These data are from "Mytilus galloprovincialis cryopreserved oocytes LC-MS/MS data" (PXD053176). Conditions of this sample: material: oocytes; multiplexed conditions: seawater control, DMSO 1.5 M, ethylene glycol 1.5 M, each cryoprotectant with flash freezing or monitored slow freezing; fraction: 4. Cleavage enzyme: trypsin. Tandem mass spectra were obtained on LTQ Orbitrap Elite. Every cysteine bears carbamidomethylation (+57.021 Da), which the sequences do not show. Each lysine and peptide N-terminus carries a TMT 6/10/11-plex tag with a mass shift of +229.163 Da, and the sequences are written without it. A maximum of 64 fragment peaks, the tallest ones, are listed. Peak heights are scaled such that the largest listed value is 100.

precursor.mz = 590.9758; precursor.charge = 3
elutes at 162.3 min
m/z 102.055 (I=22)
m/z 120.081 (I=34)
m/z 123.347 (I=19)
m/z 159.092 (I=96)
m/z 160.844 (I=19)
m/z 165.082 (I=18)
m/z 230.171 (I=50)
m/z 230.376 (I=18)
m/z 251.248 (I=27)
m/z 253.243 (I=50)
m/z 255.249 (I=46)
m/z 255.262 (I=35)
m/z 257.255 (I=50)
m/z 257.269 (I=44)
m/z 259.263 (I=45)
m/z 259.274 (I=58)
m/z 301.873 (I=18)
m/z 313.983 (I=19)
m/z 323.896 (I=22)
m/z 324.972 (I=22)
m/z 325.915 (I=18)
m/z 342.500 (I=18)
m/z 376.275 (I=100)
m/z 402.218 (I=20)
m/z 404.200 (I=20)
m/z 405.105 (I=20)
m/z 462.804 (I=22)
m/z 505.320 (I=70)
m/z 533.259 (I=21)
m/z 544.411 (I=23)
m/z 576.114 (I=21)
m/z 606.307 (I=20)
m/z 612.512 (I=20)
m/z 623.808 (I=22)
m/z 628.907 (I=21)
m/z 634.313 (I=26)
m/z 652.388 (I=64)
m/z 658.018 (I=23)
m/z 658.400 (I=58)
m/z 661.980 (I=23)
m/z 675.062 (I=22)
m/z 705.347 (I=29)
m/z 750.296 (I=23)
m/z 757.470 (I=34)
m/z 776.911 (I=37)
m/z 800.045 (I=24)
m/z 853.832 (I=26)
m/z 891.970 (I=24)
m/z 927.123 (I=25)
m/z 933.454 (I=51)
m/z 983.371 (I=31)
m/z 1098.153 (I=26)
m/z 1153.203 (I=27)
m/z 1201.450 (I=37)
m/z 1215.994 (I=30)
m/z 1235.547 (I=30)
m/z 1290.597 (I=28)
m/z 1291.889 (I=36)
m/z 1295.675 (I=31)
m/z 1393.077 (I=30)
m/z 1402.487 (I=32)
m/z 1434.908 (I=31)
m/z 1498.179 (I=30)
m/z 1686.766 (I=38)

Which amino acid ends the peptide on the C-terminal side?
K, that is, lysine.

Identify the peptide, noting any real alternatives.
GDMTAIDWFEK
Match confidence: 0.99

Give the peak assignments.
- 376.275: y1
- 505.320: y2
- 652.388: y3
- 402.218: b2
- 533.259: b3
- 634.313: b4
- 705.347: b5
- 933.454: b7
- 102.055: immonium E
- 120.081: immonium F
- 159.092: immonium W
- 230.171: tag ion